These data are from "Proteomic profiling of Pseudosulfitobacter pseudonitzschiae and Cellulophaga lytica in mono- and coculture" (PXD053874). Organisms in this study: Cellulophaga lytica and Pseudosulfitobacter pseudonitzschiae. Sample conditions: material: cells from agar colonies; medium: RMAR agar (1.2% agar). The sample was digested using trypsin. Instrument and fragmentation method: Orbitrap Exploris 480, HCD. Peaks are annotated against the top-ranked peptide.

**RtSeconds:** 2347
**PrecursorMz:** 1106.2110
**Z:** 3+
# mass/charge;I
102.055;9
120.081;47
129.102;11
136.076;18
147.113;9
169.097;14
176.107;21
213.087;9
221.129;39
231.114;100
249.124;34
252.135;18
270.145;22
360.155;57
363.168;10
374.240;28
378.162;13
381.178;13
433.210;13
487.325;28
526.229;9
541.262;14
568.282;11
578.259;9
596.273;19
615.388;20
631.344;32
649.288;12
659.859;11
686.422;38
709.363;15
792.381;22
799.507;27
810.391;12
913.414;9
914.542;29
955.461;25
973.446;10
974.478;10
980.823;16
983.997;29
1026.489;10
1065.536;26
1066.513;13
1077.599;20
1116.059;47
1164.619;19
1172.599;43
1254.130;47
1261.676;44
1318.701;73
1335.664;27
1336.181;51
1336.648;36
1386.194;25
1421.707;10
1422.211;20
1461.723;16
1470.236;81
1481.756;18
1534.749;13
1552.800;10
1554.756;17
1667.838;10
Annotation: 147.113 is y1 | 374.240 is y3 | 487.325 is y4 | 615.388 is y5 | 686.422 is y6 | 799.507 is y7 | 914.542 is y8 | 1077.599 is y9 | 1164.619 is y10 | 1261.676 is y11 | 631.344 is y11(2+) | 1318.701 is y12 | 659.859 is y12(2+) | 1481.756 is y13 | 1552.800 is y14 | 1667.838 is y15 | 983.997 is y18(2+) | 1065.536 is y19(2+) | 1116.059 is y20(2+) | 1172.599 is y21(2+) | 1254.130 is y22(2+) | 1335.664 is y23(2+) | 1386.194 is y24(2+) | 1421.707 is y25(2+) | 1470.236 is y26(2+) | 1534.749 is y27(2+) | 249.124 is b2 | 378.162 is b3 | 973.446 is b8 | 129.102 is y1-H2O | 1461.723 is y26-NH3(2+) | 231.114 is b2-H2O | 360.155 is b3-H2O | 221.129 is a2 | 169.097 is internal-PA | 252.135 is internal-PAT-H2O | 270.145 is internal-PAT | 433.210 is internal-PATY | 596.273 is internal-PATYY | 709.363 is internal-PATYYL | 102.055 is Imm-E | 120.081 is Imm-F | 136.076 is Imm-Y | 1422.211 is y25(2+)+i
Matches: {"FTEPATYYLTYGNKDAYGPSYDIAQLNIK": "99%"}
Modifications: none
Elemental formula: C154H222N34O48
Precursor error: +4.1 ppm
Intensity explained: 79%
Organism: Cellulophaga lytica
Observed mass: 3315.611 Da
Order not fixed by the main ion series: F1-T2, G12-K14, N27-I28